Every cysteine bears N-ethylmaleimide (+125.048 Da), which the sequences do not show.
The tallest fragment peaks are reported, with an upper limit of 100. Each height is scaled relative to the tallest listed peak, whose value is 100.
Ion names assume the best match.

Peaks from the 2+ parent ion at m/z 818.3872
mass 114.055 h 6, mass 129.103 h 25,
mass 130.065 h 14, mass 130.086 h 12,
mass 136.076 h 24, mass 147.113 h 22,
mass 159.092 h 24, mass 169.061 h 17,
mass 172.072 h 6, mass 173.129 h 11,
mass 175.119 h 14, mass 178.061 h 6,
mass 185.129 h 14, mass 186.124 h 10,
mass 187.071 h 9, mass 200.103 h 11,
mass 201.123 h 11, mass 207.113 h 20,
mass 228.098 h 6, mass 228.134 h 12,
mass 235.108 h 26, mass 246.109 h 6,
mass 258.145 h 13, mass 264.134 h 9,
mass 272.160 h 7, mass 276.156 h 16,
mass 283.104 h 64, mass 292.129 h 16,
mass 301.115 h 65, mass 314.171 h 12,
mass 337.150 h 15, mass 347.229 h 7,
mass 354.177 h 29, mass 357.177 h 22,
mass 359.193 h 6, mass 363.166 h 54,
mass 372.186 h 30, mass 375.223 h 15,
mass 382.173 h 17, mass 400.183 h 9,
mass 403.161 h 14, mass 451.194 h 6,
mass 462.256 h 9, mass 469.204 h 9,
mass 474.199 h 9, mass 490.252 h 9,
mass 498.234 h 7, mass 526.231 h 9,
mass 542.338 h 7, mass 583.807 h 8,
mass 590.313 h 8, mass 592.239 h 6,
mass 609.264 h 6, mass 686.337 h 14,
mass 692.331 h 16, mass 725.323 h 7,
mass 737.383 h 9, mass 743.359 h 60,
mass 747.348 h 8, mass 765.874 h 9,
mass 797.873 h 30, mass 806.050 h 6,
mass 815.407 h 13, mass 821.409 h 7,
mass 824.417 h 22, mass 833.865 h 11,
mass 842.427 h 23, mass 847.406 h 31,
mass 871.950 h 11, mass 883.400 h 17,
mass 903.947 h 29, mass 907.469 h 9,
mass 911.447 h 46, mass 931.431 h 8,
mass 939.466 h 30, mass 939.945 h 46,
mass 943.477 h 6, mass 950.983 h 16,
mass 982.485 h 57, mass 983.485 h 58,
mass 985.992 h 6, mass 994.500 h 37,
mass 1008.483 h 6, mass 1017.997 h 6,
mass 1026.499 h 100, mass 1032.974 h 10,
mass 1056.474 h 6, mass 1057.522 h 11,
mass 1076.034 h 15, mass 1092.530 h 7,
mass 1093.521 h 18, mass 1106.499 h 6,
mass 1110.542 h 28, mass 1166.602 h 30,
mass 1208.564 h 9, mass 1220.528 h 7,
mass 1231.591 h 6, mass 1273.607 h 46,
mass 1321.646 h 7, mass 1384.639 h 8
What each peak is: y1 +K 147.11, y3 +SL 347.23, y4 +D 462.26, y5 +Q 590.31, y6 +F 737.38, y7 +S 824.42, y8 +S 911.45, y9 +A 982.49, y10 +Q 1110.54, y11 +Y 1273.61, b2 +YA 235.11, b3 +Q 363.17, b4 +Y 526.23, b6 +QA 725.32, y1-H2O 129.10, y1-NH3 130.09, y10-H2O 1092.53, y10-NH3 1093.52, y12-NH3 1384.64, y12-H2O²⁺ 692.33, a2 207.11, a4 498.23, internal ASS-H2O 228.10, internal ASS 246.11, Y immonium 136.08, y9 13C 983.49
Proposed sequence: YAQYQASSFQDSLK, probability 0.99
Formula: C73H106N18O25 | Error: +1.3 ppm | Intensity explained: 31% | Bonds covered: 11 of 13 | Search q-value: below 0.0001 | Source protein: LD02225p (Utx, Q9VL07) | Organism: Drosophila melanogaster | Stretches of unproven order: Y1-A2, S12-L13
Likely co-fragmented peptide: EGNVSSALVTTNERGDAM[Oxidation]IDVEK, 3+, precursor 817.73. Ions: b2 187.07, y2 276.16, b3 301.12, y3 375.22, b4 400.18, y4 490.25, y7 821.41

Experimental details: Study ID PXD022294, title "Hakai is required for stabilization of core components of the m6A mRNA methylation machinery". Biological source: Drosophila melanogaster. Conditions of this sample: strain: S2R+; material: cells; genotype: control knockdown (lacZ dsRNA). For digestion, trypsin was used. Spectra were acquired by HCD fragmentation; the instrument was Q Exactive Plus.